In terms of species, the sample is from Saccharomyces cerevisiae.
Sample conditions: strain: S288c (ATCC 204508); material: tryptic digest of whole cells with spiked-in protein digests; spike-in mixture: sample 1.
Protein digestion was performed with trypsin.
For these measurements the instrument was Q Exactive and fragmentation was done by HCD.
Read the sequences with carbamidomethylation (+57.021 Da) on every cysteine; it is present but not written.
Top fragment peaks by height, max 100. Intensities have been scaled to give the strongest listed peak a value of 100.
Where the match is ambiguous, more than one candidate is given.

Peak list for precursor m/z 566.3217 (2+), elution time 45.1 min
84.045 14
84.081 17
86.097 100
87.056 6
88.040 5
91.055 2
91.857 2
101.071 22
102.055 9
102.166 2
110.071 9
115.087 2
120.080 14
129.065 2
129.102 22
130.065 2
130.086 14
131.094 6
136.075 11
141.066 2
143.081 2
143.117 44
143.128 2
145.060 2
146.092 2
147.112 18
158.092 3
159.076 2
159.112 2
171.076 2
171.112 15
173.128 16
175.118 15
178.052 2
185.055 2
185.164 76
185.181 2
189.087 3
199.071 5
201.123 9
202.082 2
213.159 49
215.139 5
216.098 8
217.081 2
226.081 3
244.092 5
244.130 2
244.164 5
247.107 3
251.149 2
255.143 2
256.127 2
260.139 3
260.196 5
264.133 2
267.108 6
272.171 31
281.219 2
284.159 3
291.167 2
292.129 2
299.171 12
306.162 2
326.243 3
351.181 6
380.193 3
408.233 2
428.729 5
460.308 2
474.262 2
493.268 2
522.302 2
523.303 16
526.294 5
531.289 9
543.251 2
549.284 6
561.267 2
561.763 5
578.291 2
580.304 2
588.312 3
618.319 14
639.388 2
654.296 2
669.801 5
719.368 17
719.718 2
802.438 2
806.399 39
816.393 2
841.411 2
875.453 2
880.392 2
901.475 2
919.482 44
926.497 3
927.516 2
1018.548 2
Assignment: IVLSTSGTTPR - 0.99
Modified residues: none
Formula: C48H86N14O17
Precursor mass error: -0.6 ppm
Intensity explained: 52%
Bond coverage: 9 of 10
Protein match: Pyruvate kinase 1 (CDC19, P00549)
Protein's organism: Saccharomyces cerevisiae
Neutral mass: 1130.629 Da
Labelled peaks: imm L/I (86.097); a2 (185.164); b2 (213.159); y9 (919.482); y8 (806.399); y2 (272.171); y7 (719.368); LS-CO internal (173.128); y1 (175.118); y6 (618.319); y5 (531.289); LS internal (201.123); y7-H2O 2+ (351.181); b3 (326.243); ST internal (189.087); y1-NH3 (158.092); y9-H2O (901.475); GT internal (159.076); y2-NH3 (255.143); GT-H2O internal (141.066); ST-H2O internal (171.076); y4 (474.262); SG internal (145.060); y10 (1018.548)